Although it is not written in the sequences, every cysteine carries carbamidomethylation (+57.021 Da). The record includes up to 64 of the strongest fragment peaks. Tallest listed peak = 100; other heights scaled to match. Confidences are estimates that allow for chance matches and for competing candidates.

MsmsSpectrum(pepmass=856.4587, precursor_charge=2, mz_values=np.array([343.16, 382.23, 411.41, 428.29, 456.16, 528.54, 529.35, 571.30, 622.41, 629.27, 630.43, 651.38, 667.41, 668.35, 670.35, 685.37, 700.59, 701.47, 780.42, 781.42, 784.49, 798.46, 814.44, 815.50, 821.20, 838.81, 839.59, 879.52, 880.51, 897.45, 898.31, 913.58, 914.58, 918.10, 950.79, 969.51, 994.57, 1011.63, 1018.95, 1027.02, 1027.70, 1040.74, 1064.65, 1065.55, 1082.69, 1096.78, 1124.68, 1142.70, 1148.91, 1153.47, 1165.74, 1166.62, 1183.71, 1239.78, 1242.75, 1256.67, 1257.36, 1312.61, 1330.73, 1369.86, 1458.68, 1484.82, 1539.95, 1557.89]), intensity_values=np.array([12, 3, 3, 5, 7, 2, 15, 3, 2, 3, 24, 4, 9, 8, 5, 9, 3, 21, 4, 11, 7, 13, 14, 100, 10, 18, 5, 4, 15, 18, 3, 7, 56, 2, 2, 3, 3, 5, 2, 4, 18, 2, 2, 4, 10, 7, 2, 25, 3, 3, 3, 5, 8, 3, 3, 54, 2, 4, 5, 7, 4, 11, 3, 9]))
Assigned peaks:
b3: 343.16
y3: 382.23
a4: 428.29
b4: 456.16
y4: 529.35
y5: 630.43
b6-H2O: 667.41
b6: 685.37
y6: 701.47
b7-H2O: 780.42
b7-NH3: 781.42
b7: 798.46
y7: 815.50
b8-H2O: 879.52
b8-NH3: 880.51
b8: 897.45
b8 isotope: 898.31
y8: 914.58
b9-NH3: 994.57
b9: 1011.63
y9: 1027.70
b10-H2O: 1064.65
b10-NH3: 1065.55
b10: 1082.69
y10-H2O: 1124.68
y10: 1142.70
b11-H2O: 1165.74
b11-NH3: 1166.62
b11: 1183.71
y11-NH3: 1239.78
y11: 1256.67
b12-H2O: 1312.61
b12: 1330.73
y12: 1369.86
b13: 1458.68
y13: 1484.82
b14-H2O: 1539.95
b14: 1557.89
Interpretation: INDINDLVNATFQVK(+8.01), 99%
Chemical formula: C69[13C]6H122N18[15N]2O25
Theoretical neutral mass: 1710.9032 Da
Precursor mass error: -0.2 ppm
Matched intensity: 80%
Bonds covered: 13 of 14
Protein: HTH-type transcriptional regulator SarR (sarR, Q7A2M3)
Position in protein: 4-18
Taxon: Staphylococcus aureus
Precursor neutral mass: 1710.903 Da

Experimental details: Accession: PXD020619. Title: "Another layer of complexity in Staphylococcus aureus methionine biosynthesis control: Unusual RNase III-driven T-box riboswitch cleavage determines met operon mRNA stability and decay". The origin of the sample is Staphylococcus aureus subsp. aureus str. Newman. Protease for the digest: trypsin. Fragment masses are of low resolution, good to about 0.5 m/z.